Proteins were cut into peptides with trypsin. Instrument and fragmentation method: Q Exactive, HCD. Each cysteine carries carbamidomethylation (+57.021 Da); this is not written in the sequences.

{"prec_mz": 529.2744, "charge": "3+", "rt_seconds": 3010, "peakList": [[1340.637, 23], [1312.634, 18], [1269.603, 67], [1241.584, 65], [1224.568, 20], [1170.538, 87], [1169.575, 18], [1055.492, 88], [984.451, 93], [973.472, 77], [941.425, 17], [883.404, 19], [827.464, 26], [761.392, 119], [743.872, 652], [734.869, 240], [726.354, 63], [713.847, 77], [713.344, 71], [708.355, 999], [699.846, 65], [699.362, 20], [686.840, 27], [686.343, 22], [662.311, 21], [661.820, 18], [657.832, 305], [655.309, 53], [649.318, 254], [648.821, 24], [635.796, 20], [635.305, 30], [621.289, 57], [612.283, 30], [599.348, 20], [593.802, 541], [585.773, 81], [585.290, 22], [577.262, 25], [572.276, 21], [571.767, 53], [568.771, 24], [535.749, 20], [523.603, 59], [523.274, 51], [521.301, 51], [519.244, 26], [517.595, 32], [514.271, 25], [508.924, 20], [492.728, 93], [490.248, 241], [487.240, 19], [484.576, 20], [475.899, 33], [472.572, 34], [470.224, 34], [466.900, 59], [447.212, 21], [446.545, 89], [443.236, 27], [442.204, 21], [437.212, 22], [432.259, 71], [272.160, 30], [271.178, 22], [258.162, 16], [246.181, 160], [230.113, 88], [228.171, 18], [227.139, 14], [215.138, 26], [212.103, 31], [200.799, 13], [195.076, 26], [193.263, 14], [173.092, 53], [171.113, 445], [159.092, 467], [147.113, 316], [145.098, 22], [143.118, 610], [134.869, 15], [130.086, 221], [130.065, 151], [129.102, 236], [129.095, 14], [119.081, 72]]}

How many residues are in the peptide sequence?
14 residues.

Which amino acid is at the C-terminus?
Lysine (K)

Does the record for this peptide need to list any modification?
The answer is no.

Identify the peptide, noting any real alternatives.
VATQGRPDSNQWVK, 0.99

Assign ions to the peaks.
147.113 [y1] | 246.181 [y2] | 432.259 [y3] | 761.392 [y6] | 973.472 [y8] | 487.240 [y8^2] | 593.802 [y10^2] | 657.832 [y11^2] | 708.355 [y12^2] | 472.572 [y12^3] | 743.872 [y13^2] | 171.113 [b2] | 272.160 [b3] | 1340.637 [b12] | 129.102 [y1-H2O] | 130.086 [y1-NH3] | 228.171 [y2-H2O] | 1169.575 [y10-NH3] | 585.290 [y10-NH3^2] | 648.821 [y11-H2O^2] | 649.318 [y11-NH3^2] | 699.846 [y12-NH3^2] | 734.869 [y13-H2O^2] | 568.771 [b11-H2O^2] | 661.820 [b12-H2O^2] | 662.311 [b12-NH3^2] | 143.118 [a2] | 1312.634 [a12] | 523.274 [parent-H2O^3] | 523.603 [parent-NH3^3] | 145.098 [int(AT-CO)] | 173.092 [int(AT)] | 212.103 [int(TQ-H2O)] | 230.113 [int(TQ)] | 443.236 [int(TQGR)] | 159.092 [immonium W]